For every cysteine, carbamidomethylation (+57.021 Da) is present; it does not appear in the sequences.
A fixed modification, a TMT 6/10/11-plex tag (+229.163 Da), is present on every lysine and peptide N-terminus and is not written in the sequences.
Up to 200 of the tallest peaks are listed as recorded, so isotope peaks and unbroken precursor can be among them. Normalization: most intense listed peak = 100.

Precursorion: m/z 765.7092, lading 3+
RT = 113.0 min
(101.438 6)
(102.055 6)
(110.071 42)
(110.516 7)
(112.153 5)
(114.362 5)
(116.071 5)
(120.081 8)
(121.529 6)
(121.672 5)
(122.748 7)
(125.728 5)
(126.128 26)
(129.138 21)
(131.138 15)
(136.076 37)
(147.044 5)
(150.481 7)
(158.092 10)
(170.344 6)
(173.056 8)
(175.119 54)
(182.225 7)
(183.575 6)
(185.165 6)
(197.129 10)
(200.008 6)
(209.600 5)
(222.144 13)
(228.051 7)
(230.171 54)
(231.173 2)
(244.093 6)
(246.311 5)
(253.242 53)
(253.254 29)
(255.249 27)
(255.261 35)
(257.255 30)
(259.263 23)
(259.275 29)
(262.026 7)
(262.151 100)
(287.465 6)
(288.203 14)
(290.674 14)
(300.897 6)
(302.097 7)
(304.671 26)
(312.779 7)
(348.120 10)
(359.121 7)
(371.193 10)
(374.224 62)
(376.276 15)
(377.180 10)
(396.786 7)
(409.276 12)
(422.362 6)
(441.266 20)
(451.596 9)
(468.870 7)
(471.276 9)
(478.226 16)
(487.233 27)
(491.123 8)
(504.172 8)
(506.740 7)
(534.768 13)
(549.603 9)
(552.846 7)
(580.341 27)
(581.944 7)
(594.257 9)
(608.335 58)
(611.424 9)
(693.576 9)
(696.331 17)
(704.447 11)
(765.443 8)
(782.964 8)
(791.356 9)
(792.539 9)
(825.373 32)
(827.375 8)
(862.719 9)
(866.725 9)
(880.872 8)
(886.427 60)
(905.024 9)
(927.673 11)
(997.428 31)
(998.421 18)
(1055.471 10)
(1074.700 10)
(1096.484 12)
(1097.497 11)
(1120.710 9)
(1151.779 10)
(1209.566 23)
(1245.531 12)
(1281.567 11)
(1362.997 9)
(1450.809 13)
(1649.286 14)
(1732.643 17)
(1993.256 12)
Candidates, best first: {"GSPHYDSLLVGDEGYVDSR": "almost certain, 99%"}
PTMs: only the fixed ones; Molecular formula: C97[13C]4H152N25[15N]O35; Calculated monoisotopic mass: 2294.1018 Da; Precursor mass error: +1.7 ppm; Intensity explained: 49%; Bond coverage: 13 of 18; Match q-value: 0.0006; Taxon: Mytilus galloprovincialis; Order not fixed by the main ion series: G1-S2, Y5-D6, G11-D12, G14-V16
Assigned peaks: y1 175.119; y2 262.151; y3 377.180; y6 696.331; y7 825.373; y9 997.428; y10 1096.484; y11 1209.566; b2 374.224; b3 471.276; b4 608.335; b4^2+ 304.671; b6 886.427; b7^2+ 487.233; y1-17 158.092; b7-18^2+ 478.226; b8-18^2+ 534.768; a4 580.341; internal GD 173.056; internal GDE 302.097; internal GDEG 359.121; immonium E 102.055; immonium H 110.071; immonium Y 136.076; cleaved tag 230.171; tag reporter 126.128; tag reporter 129.138; tag reporter 131.138; cleaved tag isotope 231.173

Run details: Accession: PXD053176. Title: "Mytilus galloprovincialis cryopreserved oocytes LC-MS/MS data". The sample derives from Mytilus galloprovincialis. Conditions of this sample: material: oocytes; multiplexed conditions: seawater control, DMSO 1.5 M, ethylene glycol 1.5 M, each cryoprotectant with flash freezing or monitored slow freezing; fraction: 2. The protein sample was treated with trypsin for digestion. Acquisition was done on LTQ Orbitrap Elite.